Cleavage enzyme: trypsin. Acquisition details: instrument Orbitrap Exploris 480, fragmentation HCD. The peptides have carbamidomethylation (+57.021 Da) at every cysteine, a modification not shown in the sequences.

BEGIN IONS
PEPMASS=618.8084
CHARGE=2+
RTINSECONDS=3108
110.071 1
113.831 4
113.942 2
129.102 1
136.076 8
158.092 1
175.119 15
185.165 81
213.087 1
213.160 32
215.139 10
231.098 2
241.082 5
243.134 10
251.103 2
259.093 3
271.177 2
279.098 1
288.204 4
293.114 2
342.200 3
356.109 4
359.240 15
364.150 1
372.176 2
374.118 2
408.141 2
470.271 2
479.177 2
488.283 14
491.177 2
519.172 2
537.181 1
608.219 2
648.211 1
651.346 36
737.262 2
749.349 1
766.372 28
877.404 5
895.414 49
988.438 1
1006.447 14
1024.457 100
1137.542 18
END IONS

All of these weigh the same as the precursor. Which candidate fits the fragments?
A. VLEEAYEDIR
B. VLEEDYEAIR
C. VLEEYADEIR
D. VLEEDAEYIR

Which one? B, VLEEDYEAIR. The b and y ion matches total 8 for A, 11 for B, 8 for C and 9 for D.

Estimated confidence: 0.99
Matched peaks:
- 136.08: Imm-Y
- 158.09: y1-NH3+
- 175.12: y1+
- 185.17: a2+
- 213.16: b2+
- 215.14: int(LE-CO)
- 231.10: int(EE-CO)
- 241.08: int(EE-H2O)
- 243.13: int(LE)
- 251.10: int(DY-CO)
- 259.09: int(EE)
- 271.18: y2-NH3+
- 279.10: int(DY)
- 288.20: y2+
- 293.11: int(YE)
- 342.20: b3+
- 356.11: int(EED-H2O)
- 359.24: y3+
- 364.15: int(YEA)
- 372.18: int(LEE)
- 374.12: int(EED)
- 408.14: int(EDY)
- 470.27: y4-H2O+
- 479.18: int(DYEA)
- 488.28: y4+
- 537.18: int(EEDY)
- 651.35: y5+
- 766.37: y6+
- 877.40: y7-H2O+
- 895.41: y7+
- 1006.45: y8-H2O+
- 1024.46: y8+
- 1137.54: y9+